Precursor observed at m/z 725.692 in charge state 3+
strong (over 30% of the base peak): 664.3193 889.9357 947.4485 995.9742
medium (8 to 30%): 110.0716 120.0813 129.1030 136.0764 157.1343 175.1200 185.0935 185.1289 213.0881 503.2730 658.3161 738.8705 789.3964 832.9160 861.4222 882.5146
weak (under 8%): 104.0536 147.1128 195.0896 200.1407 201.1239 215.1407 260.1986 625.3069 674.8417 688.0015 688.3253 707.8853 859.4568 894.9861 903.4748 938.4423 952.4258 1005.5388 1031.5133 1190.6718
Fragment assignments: 175.12 = y1; 1005.54 = y8; 503.27 = y8^2+; 625.31 = y10^2+; 674.84 = y11^2+; 738.87 = y12^2+; 789.40 = y13^2+; 832.92 = y14^2+; 861.42 = y15^2+; 889.94 = y16^2+; 947.45 = y17^2+; 995.97 = y18^2+; 664.32 = y18^3+; 688.00 = y19^3+; 185.13 = b2; 938.44 = y17-H2O^2+; 157.13 = a2; 185.09 = PD-CO internal; 213.09 = PD internal; 104.05 = immonium M
Suggested sequence: LAPDGGSTQVEDMMDRLLAR
Match probability: 99%
Monoisotopic mass: 2174.0460 Da
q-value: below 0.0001
Protein's organism: Nitratidesulfovibrio vulgaris
Residues the ladder does not order: E11-D12, M13-A19

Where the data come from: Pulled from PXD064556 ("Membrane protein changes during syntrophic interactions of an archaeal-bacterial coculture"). Species listed for the study: Nitratidesulfovibrio vulgaris str. Hildenborough and Methanococcus maripaludis S2. Recorded for this sample: material: whole cells; medium: CCMA medium, anaerobic, 37 °C; time: stationary phase. Cleavage enzyme: trypsin. Instrument: Orbitrap Exploris 480, HCD.